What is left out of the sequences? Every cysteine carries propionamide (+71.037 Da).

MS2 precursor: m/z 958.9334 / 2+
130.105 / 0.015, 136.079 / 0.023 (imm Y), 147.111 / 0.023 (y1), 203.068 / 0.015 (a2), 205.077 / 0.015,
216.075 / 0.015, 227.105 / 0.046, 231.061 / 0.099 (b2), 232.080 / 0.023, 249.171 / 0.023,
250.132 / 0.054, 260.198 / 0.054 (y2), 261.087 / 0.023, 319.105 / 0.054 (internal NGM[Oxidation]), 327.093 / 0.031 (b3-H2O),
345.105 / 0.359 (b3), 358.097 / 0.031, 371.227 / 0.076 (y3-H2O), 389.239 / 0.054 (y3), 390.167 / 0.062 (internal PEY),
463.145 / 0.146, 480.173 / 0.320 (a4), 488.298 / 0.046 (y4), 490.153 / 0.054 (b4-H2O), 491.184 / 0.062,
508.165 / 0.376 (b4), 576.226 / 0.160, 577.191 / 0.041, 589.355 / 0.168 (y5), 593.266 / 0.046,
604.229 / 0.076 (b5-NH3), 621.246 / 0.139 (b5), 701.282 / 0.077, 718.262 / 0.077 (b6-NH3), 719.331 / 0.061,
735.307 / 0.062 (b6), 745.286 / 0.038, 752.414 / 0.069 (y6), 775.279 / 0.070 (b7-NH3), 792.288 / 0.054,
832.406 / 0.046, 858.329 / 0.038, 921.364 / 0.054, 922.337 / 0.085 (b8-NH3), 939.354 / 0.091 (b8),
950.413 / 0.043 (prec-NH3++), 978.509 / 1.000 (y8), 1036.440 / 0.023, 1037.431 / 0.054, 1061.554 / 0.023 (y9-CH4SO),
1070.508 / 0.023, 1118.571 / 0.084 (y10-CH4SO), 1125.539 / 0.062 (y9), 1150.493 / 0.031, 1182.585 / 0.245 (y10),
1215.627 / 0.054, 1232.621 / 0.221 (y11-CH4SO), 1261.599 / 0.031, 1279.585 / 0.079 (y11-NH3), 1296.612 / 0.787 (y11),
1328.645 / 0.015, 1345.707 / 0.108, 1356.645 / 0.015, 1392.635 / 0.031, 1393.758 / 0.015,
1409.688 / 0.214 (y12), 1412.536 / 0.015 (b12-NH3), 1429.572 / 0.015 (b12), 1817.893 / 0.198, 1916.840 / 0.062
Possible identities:
1. DDNYINGM[Oxidation]PEYTVEIK [secure, 99%]
Modifications: oxidation on M8; Elemental formula: C83H125N19O31S; Backbone bonds with an ion: 13 of 15; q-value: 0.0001; Taxon: Dicentrarchus labrax

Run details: The sample was sourced from Dicentrarchus labrax. Sample conditions: run type: pooled QC. The digesting enzyme was trypsin. These spectra were measured on TripleTOF 5600.